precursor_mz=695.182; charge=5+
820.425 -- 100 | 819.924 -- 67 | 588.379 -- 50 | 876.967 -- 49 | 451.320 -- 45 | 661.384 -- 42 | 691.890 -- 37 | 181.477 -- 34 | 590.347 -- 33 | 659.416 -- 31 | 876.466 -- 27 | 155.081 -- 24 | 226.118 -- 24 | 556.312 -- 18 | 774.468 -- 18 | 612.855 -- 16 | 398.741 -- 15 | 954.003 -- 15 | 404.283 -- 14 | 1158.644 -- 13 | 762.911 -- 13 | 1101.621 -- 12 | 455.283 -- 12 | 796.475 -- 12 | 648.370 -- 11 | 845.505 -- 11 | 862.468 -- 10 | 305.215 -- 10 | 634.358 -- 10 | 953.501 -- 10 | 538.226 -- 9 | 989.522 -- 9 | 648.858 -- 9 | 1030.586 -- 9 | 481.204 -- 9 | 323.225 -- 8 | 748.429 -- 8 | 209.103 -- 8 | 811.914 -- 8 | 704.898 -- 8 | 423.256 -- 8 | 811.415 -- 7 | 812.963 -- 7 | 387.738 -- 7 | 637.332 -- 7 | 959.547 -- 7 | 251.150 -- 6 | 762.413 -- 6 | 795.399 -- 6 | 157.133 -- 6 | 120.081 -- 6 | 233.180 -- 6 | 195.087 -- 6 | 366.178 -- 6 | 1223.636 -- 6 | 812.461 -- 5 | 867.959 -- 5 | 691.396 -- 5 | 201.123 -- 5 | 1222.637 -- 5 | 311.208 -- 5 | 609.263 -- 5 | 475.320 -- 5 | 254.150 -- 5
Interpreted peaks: [(155.081, "PG internal"), (195.087, "GH internal"), (201.123, "LS internal"), (209.103, "HA internal"), (226.118, "PGA internal"), (251.150, "HL internal"), (305.215, "whole tag"), (366.178, "HLD internal"), (398.741, "y4++"), (404.283, "b1+"), (451.320, "y1+"), (455.283, "y5++"), (475.320, "b2+"), (481.204, "HLDD internal"), (556.312, "y7++"), (588.379, "y2+"), (590.347, "b3+"), (612.855, "y8++"), (648.370, "y9++"), (659.416, "y3+"), (661.384, "b4+"), (691.890, "y10++"), (704.898, "b12++"), (748.429, "y11++"), (762.413, "b13++"), (774.468, "b5+"), (796.475, "y4+"), (811.415, "b14-NH3++"), (811.914, "b14-NH3++ M+1"), (812.461, "y13++"), (812.963, "y13++ M+1"), (819.924, "b14++"), (820.425, "b14++ M+1"), (845.505, "b6+"), (867.959, "b15-NH3++"), (876.466, "b15++"), (876.967, "b15++ M+1"), (953.501, "b17++"), (954.003, "b17++ M+1"), (959.547, "b7+"), (1030.586, "b8+"), (1101.621, "b9+"), (1158.644, "b10+")]
Candidate sequences:
* [+304.2071]-VADALANAAGHLDDLPGALSALSDLHAHK[+304.2071] | secure
Mods: a TMTpro tag on the N-terminus and a TMTpro tag on K29 | Calculated monoisotopic mass: 3470.8767 Da | Intensity explained: 82% | Bond coverage: 26 of 28 | Measured neutral mass: 3470.874 Da

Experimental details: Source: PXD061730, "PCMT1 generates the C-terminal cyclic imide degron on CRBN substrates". Species in the dataset: Homo sapiens and Mus musculus. Conditions of this sample: run type: fraction series; material: hippocampus; tmt channels: wild type and Crbn knockout mice (4 each); fraction: 10. Protease for the digest: trypsin. Instrument and fragmentation method: Orbitrap Eclipse, HCD.